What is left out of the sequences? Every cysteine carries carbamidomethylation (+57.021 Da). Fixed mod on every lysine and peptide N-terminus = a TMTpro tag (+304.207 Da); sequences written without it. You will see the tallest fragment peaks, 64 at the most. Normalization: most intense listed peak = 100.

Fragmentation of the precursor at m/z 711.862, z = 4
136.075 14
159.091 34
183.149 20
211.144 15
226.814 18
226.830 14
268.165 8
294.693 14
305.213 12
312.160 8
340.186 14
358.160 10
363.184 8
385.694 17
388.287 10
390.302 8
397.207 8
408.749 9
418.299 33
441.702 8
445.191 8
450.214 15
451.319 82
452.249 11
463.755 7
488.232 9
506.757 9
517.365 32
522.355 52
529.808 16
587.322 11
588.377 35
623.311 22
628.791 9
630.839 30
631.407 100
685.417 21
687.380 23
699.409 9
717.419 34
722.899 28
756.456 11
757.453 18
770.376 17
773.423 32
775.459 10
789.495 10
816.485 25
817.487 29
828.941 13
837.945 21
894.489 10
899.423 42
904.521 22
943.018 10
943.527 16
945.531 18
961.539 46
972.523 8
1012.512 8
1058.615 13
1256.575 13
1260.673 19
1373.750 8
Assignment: M[Oxidation]GNFELEDLMTSALTDAYAK (99%)
Mods: oxidation on M1
Elemental formula: C112[13C]14H200N24[15N]4O41S2
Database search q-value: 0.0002
Taxon: Bdellovibrio bacteriovorus
Order not fixed by the main ion series: G2-N3, E7-D8, L9-L14, T15-D16
Peak annotations:
136.075: immonium Y
305.213: cleaved tag
358.160: int(LED)
451.319: y1
452.249: b1
522.355: y2
623.311: b3
685.417: y3
756.456: y4
770.376: b4
899.423: b5
972.523: y6
1012.512: b6
1256.575: b8
Probably mixed in: LVNWSGPLETAISDLEVEHK (4+), giving b2 517.365, y2 588.377, b3 631.407, y3 717.419, y4 816.485, b4 817.487, b5 904.521, y5 945.531, b6 961.539, y6 1058.615, y8 1260.673, y9 1373.750

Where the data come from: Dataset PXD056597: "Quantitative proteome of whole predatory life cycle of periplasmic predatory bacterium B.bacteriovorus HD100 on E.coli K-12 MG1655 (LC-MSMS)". The sample is from Bdellovibrio bacteriovorus HD100. Recorded for this sample: strain: HD100 and K-12 MG1655; material: cell pellet; genotype: wild type; medium: Ca/HEPES buffer. The digesting enzyme was trypsin. Measured on Orbitrap Fusion Lumos.